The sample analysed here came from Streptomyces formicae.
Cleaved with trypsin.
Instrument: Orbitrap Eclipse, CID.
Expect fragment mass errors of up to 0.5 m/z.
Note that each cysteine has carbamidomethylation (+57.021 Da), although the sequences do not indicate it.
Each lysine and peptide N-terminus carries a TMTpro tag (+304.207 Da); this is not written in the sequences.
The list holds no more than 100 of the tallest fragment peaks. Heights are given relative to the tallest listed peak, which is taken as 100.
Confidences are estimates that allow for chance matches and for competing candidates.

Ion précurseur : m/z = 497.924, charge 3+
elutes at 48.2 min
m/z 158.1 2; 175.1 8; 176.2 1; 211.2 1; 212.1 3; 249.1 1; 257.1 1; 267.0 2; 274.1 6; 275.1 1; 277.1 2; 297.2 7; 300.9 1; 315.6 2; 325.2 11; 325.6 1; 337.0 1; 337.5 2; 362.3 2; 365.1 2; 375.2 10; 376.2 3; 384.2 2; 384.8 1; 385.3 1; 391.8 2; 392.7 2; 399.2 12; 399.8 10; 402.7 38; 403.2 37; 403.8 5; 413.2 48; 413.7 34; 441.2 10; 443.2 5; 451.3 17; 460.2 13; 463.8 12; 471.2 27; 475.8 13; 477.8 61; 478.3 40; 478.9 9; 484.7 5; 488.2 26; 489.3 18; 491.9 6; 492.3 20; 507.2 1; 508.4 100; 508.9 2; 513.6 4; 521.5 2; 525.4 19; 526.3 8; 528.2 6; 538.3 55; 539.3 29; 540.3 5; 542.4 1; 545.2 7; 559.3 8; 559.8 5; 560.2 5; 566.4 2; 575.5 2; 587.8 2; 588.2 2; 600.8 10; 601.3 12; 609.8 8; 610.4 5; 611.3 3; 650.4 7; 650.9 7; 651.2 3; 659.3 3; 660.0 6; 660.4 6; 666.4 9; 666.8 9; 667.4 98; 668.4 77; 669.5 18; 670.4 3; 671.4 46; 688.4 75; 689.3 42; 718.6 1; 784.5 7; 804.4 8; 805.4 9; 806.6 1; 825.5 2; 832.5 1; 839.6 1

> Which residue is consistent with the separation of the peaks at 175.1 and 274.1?
Gap: 99.0 | Match: valine (V) | Residue mass: 99.1

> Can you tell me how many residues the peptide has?
Number of residues: 9.

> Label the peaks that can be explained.
y1+ +R 175.1 | y2+ +V 274.1 | y3+ +T 375.2 | y4+ +Y 538.3 | y5+ +E 667.4 | y6+ +H 804.4 | y6++ 402.7 | b1+ +G 362.3 | b2+ +Y 525.4 | b3+ +Y 688.4 | b4+ +H 825.5 | b4++ 413.2 | b5++ +E 477.8 | b6++ +Y 559.3 | b7++ +T 609.8 | b8++ +V 659.3 | y5-H2O++ 325.2 | b7-H2O++ 600.8 | a3+ 660.4 | p-H2O+++ 492.3 | y3+ iso1 376.2 | b2+ iso1 526.3 | b3+ iso1 689.3

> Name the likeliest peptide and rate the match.
GYYHEYTVR
Estimated confidence: high